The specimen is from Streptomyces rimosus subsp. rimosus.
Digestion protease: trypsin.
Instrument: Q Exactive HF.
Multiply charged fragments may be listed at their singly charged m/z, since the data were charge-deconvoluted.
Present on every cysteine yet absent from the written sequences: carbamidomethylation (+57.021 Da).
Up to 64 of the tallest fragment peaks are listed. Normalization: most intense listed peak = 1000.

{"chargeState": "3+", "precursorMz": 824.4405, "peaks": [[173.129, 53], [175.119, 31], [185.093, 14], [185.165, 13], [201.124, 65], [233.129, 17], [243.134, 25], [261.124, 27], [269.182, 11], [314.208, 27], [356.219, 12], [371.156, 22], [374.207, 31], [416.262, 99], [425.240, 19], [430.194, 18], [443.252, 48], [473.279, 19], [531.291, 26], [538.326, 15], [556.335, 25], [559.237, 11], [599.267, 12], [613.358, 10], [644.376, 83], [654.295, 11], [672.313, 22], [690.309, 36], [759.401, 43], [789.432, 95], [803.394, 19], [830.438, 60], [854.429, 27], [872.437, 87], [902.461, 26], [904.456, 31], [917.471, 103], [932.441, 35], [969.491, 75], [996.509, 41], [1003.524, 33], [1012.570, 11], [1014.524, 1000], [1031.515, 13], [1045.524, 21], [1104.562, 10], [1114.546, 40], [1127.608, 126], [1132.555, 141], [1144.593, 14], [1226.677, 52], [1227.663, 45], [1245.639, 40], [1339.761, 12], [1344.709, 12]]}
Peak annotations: y1 175.119, y4 416.262, y5 531.291, y6 644.376, y7 759.401, y8 830.438, y9 917.471, y10 1014.524, y11 1127.608, y12 1226.677, y13 1339.761, b2 201.124, b3 314.208, b4 443.252, b5 556.335, b6 613.358, b9 872.437, b10 969.491, b11 1132.555, b12 1245.639, b13 1344.709, y10-H2O 996.509, b4-H2O 425.240, b5-H2O 538.326, b9-H2O 854.429, b11-H2O 1114.546, a2 173.129, a11 1104.562, internal-PS 185.093, internal-PY-CO 233.129, internal-LE 243.134, internal-PY 261.124, internal-LEL 356.219, internal-PSAD 371.156, internal-PYI 374.207, internal-PYIV 473.279, internal-PSADLD 599.267
What it could be: {"TVLELGGSDPYIVLPSADLDAAVR": 0.99}
PTMs: none | Chemical formula: C110H179N27O37 | Cleavages seen: 18 of 23 | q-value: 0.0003